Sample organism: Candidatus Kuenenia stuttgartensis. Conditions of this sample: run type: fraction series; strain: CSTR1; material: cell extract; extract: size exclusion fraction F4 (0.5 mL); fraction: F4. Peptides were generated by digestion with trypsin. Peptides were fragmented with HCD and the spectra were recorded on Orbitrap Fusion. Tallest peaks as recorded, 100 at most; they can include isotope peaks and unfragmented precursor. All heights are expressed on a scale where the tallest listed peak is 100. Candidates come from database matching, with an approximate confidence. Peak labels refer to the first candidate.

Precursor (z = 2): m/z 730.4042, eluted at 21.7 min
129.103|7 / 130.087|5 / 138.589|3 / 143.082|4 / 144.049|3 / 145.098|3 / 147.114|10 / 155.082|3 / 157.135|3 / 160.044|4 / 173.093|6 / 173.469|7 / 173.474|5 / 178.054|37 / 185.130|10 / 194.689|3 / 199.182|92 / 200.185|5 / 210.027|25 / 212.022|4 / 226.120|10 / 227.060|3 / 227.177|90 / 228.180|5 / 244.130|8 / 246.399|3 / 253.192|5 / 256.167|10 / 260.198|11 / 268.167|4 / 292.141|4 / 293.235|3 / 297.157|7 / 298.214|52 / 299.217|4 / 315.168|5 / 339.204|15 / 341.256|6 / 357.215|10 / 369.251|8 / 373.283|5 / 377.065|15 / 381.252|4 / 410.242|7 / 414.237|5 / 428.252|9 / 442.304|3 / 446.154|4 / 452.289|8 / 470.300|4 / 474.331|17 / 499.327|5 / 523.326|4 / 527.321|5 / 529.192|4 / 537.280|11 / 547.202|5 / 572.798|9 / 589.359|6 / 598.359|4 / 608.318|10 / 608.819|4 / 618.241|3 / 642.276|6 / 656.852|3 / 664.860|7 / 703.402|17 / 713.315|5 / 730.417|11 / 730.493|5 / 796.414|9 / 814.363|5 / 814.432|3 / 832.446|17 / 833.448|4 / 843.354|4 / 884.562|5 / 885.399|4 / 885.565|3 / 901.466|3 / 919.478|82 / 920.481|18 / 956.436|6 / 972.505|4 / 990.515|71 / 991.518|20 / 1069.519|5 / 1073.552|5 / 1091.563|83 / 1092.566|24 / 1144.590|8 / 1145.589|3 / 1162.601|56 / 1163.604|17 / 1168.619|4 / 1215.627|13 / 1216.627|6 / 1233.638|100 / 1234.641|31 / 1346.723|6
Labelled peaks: 129.103: y(1)-H2O; 130.087: y(1)-NH3; 143.082: internal AA; 145.098: internal AT-CO; 147.114: y(1); 155.082: internal AT-H2O; 157.135: internal LA-CO; 173.093: internal AT; 185.130: internal LA; 199.182: a(2); 200.185: a(2) 13C; 226.120: internal AAT-H2O; 227.177: b(2); 228.180: b(2) 13C; 244.130: internal AAT; 256.167: internal LAA; 260.198: y(2); 298.214: b(3); 299.217: b(3) 13C; 315.168: internal AATA; 341.256: a(4); 357.215: internal LAAT; 369.251: b(4); 373.283: y(3); 442.304: a(5); 446.154: internal SEND; 452.289: b(5)-H2O; 470.300: b(5); 474.331: y(4); 523.326: b(6)-H2O; 537.280: y(10)-H2O^2; 572.798: y(11)-H2O^2; 589.359: y(5); 608.318: y(12)-H2O^2; 608.819: y(12)-H2O^2 13C; 664.860: y(13)-H2O^2; 703.402: y(6); 814.432: y(7)-H2O; 832.446: y(7); 833.448: y(7) 13C; 901.466: y(8)-H2O; 919.478: y(8); 920.481: y(8) 13C; 972.505: y(9)-H2O; 990.515: y(9); 991.518: y(9) 13C; 1069.519: b(11)-H2O; 1073.552: y(10)-H2O; 1091.563: y(10); 1092.566: y(10) 13C; 1144.590: y(11)-H2O; 1145.589: y(11)-H2O 13C; 1162.601: y(11); 1163.604: y(11) 13C; 1215.627: y(12)-H2O; 1216.627: y(12)-H2O 13C; 1233.638: y(12); 1234.641: y(12) 13C; 1346.723: y(13)
Likeliest peptide: ILAATASENDTIIK
Posterior probability: 0.99
Monoisotopic mass: 1458.7930 Da
Precursor mass error: +0.6 ppm
Explained intensity: 80%
Bonds covered: 13 of 13
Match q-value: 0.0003
Peptide ends: one end was not made by the enzyme